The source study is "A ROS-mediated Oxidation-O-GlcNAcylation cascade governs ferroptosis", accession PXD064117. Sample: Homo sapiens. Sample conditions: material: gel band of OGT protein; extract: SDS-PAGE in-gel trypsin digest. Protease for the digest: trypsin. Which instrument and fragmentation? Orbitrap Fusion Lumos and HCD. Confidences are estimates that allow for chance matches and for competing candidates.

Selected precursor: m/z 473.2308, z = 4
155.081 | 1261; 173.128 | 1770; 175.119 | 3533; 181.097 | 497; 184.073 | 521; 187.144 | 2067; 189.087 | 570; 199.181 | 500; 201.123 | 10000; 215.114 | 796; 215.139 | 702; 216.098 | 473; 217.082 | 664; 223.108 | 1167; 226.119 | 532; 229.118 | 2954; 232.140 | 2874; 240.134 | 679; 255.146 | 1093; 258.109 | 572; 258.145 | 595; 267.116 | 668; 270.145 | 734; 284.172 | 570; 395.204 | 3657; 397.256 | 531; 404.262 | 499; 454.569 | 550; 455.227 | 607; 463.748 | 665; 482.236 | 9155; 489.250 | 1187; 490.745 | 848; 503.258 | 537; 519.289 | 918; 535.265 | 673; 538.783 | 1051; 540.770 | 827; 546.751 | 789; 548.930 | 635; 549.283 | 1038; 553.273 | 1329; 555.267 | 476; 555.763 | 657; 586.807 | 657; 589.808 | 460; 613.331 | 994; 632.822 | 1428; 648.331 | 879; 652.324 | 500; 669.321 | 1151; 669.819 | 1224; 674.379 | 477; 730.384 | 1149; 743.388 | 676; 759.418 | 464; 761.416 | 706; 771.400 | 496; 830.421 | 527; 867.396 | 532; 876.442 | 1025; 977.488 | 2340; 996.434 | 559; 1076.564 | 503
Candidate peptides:
* DIIDKQHTEQEASYGR (fairly confident, 90%)
PTMs: none
Molecular formula: C79H124N24O30
Theoretical neutral mass: 1888.8915 Da
Precursor mass error: +1.4 ppm
Matched intensity: 49%
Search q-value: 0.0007
Taxon: Homo sapiens
Precursor neutral mass: 1888.894 Da
Order not fixed by the main ion series: D1-I2, I3-E9, Q10-E11
Identified fragments:
y1: 175.119
a2: 201.123
y2-NH3: 215.114
b2: 229.118
y2: 232.140
int. EQ: 258.109
y3: 395.204
y4: 482.236
y5-H2O: 535.265
b9²⁺: 540.770
y5: 553.273
b11²⁺: 669.321
b11²⁺ 13C: 669.819